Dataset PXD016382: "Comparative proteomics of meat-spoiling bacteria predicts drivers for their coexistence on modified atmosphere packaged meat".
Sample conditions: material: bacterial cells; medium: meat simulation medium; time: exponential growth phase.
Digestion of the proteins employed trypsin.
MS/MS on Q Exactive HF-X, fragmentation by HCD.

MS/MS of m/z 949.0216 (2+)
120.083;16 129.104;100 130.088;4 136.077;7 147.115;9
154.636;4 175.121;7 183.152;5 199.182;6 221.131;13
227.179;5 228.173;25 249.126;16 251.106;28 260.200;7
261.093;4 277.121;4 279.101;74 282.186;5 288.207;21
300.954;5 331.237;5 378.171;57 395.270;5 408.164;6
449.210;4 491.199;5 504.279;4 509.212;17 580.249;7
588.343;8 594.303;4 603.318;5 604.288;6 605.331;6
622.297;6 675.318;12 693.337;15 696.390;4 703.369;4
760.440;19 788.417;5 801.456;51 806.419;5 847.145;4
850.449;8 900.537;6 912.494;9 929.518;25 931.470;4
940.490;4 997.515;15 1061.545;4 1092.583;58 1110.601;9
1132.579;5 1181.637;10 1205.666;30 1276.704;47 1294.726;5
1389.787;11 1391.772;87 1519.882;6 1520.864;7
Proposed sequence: DYVKPIAIFFDQEALK (prob. 99%)
Monoisotopic mass: 1896.0033 Da
Intensity explained: 70%
Bond coverage: 13 of 15
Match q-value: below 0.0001
Measured neutral mass: 1896.029 Da
Residues whose order the peaks leave open: D1-Y2, Q12-E13
Labelled peaks:
120.083;16[imm. F] 129.104;100[y(1)-H2O] 130.088;4[y(1)-NH3] 136.077;7[imm. Y] 147.115;9[y(1)]
154.636;4[unassigned] 175.121;7[unassigned] 183.152;5[unassigned] 199.182;6[unassigned] 221.131;13[unassigned]
227.179;5[unassigned] 228.173;25[internal-VK] 249.126;16[unassigned] 251.106;28[a(2)] 260.200;7[y(2)]
261.093;4[b(2)-H2O] 277.121;4[unassigned] 279.101;74[b(2)] 282.186;5[internal-PIA] 288.207;21[unassigned]
300.954;5[unassigned] 331.237;5[y(3)] 378.171;57[b(3)] 395.270;5[internal-PIAI] 408.164;6[unassigned]
449.210;4[unassigned] 491.199;5[unassigned] 504.279;4[unassigned] 509.212;17[unassigned] 580.249;7[unassigned]
588.343;8[y(5)] 594.303;4[unassigned] 603.318;5[b(5)] 604.288;6[unassigned] 605.331;6[unassigned]
622.297;6[unassigned] 675.318;12[unassigned] 693.337;15[unassigned] 696.390;4[y(12) 2+] 703.369;4[y(6)]
760.440;19[y(13) 2+] 788.417;5[unassigned] 801.456;51[y(14)-NH3 2+] 806.419;5[unassigned] 847.145;4[unassigned]
850.449;8[y(7)] 900.537;6[b(8)] 912.494;9[unassigned] 929.518;25[unassigned] 931.470;4[unassigned]
940.490;4[unassigned] 997.515;15[y(8)] 1061.545;4[unassigned] 1092.583;58[y(9)-H2O] 1110.601;9[y(9)]
1132.579;5[unassigned] 1181.637;10[y(10)] 1205.666;30[unassigned] 1276.704;47[y(11)-H2O] 1294.726;5[y(11)]
1389.787;11[unassigned] 1391.772;87[y(12)] 1519.882;6[y(13)] 1520.864;7[unassigned]
Another precursor seems to contribute: TFEMIALYQPVTTDLR, 2+, precursor 949.51. Ions: 175.121 = y(1), 249.126 = b(2), 288.207 = y(2), 509.212 = b(4), 605.331 = y(5), 622.297 = b(5), 693.337 = b(6), 806.419 = b(7), 929.518 = y(8), 1205.666 = y(10), 1389.787 = y(12)